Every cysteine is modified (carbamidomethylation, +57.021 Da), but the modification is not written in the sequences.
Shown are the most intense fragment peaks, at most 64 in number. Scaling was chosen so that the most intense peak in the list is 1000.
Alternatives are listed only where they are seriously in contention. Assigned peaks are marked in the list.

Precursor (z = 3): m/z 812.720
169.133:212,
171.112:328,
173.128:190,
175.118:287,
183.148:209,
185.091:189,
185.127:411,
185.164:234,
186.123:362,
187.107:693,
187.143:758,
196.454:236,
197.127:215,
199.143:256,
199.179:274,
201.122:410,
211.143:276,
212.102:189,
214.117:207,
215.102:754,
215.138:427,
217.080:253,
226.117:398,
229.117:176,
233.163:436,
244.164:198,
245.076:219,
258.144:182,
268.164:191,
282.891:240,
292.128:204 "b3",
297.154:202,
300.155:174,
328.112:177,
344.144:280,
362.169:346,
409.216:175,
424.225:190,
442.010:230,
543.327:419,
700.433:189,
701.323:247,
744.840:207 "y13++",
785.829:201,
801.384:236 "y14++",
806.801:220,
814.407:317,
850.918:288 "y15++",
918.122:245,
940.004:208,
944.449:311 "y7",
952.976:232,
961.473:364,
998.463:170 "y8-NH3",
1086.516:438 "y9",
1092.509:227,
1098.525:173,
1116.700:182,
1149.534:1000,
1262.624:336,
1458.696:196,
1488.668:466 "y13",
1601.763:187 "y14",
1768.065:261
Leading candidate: AGYTDEVVIGMDVAASEFYRDK (0.90)
Modified residues: none | Theoretical neutral mass: 2435.1315 Da | Share of listed intensity explained: 13% | Bonds covered: 6 of 21 | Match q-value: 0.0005 | Protein match: phosphopyruvate hydratase (eno1b, A0A671XLB5) | Organism: Sparus aurata | Order taken from the database: A1-Y3, T4-V7, G10-V13, S16-K22

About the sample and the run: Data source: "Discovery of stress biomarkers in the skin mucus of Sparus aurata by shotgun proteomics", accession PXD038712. The sample was taken from Sparus aurata. Recorded for this sample: material: skin mucus; treatment: hypoxia. Digestion was done with trypsin. Analysis was carried out on Q Exactive.